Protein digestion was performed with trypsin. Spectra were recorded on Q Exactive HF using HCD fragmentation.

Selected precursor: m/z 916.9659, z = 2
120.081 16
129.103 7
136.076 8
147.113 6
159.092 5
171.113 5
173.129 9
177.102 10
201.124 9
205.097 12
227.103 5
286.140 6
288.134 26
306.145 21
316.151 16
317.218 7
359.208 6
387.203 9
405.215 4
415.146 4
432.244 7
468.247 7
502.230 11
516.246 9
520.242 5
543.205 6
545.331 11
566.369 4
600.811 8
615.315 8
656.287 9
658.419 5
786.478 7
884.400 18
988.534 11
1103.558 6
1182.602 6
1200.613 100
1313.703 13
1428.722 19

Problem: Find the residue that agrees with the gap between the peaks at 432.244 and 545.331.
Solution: Subtraction gives 113.087, which matches the residue mass of leucine or isoleucine (L/I) (113.084).

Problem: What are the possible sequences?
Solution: GFTVDLPDSDQILDGLK
Match probability: 0.99

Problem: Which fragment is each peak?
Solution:
  147.113 y1
  317.218 y3
  432.244 y4
  545.331 y5
  658.419 y6
  786.478 y7
  988.534 y9
  1103.558 y10
  1200.613 y11
  600.811 y11 2+
  1313.703 y12
  1428.722 y13
  205.097 b2
  306.145 b3
  405.215 b4
  520.242 b5
  129.103 y1-H2O
  1182.602 y11-H2O
  288.134 b3-H2O
  387.203 b4-H2O
  502.230 b5-H2O
  615.315 b6-H2O
  177.102 a2
  171.113 internal GL
  173.129 internal TV-CO
  201.124 internal TV
  286.140 internal LDG
  316.151 internal TVD
  415.146 internal PDSD
  543.205 internal PDSDQ
  656.287 internal PDSDQI
  120.081 immonium F

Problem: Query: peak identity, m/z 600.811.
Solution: m/z 600.811, ion y11 2+, the last 11 residues (PDSDQILDGLK), charge 2+.